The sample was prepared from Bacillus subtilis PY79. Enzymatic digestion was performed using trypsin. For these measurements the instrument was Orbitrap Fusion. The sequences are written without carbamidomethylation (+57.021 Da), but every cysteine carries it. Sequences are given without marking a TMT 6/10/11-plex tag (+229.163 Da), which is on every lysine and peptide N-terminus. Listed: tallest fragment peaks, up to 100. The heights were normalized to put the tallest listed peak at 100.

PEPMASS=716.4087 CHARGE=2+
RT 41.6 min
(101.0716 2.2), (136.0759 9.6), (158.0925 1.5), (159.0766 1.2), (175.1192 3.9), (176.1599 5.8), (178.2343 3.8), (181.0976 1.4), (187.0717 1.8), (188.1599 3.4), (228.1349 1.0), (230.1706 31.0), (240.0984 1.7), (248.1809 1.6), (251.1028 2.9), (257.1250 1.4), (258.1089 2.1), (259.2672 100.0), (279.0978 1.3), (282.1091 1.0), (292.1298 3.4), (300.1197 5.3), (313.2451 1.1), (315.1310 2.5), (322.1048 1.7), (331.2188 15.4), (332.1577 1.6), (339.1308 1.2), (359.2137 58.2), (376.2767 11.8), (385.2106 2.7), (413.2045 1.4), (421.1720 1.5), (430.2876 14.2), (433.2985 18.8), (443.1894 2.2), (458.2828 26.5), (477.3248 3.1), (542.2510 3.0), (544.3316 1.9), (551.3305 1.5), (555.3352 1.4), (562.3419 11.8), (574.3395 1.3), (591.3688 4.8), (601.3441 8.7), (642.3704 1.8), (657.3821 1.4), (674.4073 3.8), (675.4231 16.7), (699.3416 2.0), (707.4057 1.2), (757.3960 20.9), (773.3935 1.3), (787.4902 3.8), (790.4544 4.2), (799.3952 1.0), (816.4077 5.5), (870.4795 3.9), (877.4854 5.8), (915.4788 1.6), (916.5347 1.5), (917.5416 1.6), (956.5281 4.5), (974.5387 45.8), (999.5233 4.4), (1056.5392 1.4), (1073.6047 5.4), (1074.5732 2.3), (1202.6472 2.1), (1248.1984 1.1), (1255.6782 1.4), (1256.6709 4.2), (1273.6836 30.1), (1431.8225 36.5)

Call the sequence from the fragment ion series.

The precursor's neutral mass is 1430.803 Da, given m/z 716.4087 and charge 2+.

y series read C-terminus first; origin at water plus a proton (19.018):
y1 376.2767: +357.2589 = K(+229.16)
y2 433.2985: +57.0218 = G
y3 562.3419: +129.0434 = E
y4 675.4231: +113.0812 = L/I
y5 790.4544: +115.0313 = D
y6 877.4854: +87.0310 = S
y7 974.5387: +97.0533 = P
y8 1073.6047: +99.0660 = V
From the last y ion to the whole peptide (MH+): 358.21 = E with the terminal +229.16

Here is the b series, read from the N-terminus and starting from a proton (1.007):
b1 359.2137: +358.2064 = E with the terminal +229.16
b2 458.2828: +99.0691 = V
b3 555.3352: +97.0524 = P
b4 642.3704: +87.0352 = S
b5 757.3960: +115.0256 = D
b6 870.4795: +113.0835 = L/I
b7 999.5233: +129.0438 = E
b8 1056.5392: +57.0159 = G
From the end of the b ladder to the whole peptide (MH+, less water): 357.26 = K(+229.16)

Result: EVPSDIEGK, 1430.802 Da (calculated). The steps do not tell L from I, so the letters chosen there are not shown by the ladders.

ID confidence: firm, 99%
Fragment ions: 159.0766 (internal EG-CO); 187.0717 (internal EG); 230.1706 (cleaved tag); 282.1091 (internal PSD-H2O); 300.1197 (internal PSD); 331.2188 (a1); 359.2137 (b1); 376.2767 (y1); 413.2045 (internal PSDI); 430.2876 (a2); 433.2985 (y2); 458.2828 (b2); 542.2510 (internal PSDIE); 544.3316 (y3-H2O); 555.3352 (b3); 562.3419 (y3); 642.3704 (b4); 675.4231 (y4); 707.4057 (precursor-H2O 2+); 757.3960 (b5); 790.4544 (y5); 870.4795 (b6); 877.4854 (y6); 956.5281 (y7-H2O); 974.5387 (y7); 999.5233 (b7); 1056.5392 (b8); 1073.6047 (y8); 1431.8225 (precursor)